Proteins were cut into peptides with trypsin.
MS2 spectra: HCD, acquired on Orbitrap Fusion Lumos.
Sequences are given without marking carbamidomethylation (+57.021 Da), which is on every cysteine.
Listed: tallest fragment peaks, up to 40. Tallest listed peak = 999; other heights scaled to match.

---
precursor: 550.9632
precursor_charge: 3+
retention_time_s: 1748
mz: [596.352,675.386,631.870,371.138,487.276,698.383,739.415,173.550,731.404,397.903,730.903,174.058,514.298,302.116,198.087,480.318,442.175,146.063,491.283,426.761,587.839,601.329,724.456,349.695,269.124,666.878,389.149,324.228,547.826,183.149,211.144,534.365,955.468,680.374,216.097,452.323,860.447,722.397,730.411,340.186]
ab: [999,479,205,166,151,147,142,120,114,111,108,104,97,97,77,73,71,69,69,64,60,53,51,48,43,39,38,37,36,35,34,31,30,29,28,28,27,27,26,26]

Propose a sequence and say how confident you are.
[Acetyl]-MQSAPLEQPAKRPR (prob. 0.99)

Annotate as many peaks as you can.
146.063 → a1
174.058 → b1
183.149 → internal PL-CO
198.087 → internal QS-H2O
211.144 → internal PL
216.097 → internal QS
302.116 → b2
340.186 → internal PLE
371.138 → b3-H2O
389.149 → b3
426.761 → y7²⁺
442.175 → b4-H2O
491.283 → y8²⁺
547.826 → y9²⁺
587.839 → y10-NH3²⁺
596.352 → y10²⁺
631.870 → y11²⁺
666.878 → y12-NH3²⁺
675.386 → y12²⁺
724.456 → y6
730.411 → y13-H2O²⁺
730.903 → y13-NH3²⁺
731.404 → y13-NH3²⁺ M+1
739.415 → y13²⁺

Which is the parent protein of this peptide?
Deoxynucleoside triphosphate triphosphohydrolase SAMHD1 (Samhd1, Q60710), residues 32 to 45.

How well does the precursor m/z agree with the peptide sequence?
The theoretical value, m/z 550.9630, yields a relative error of +0.4 ppm.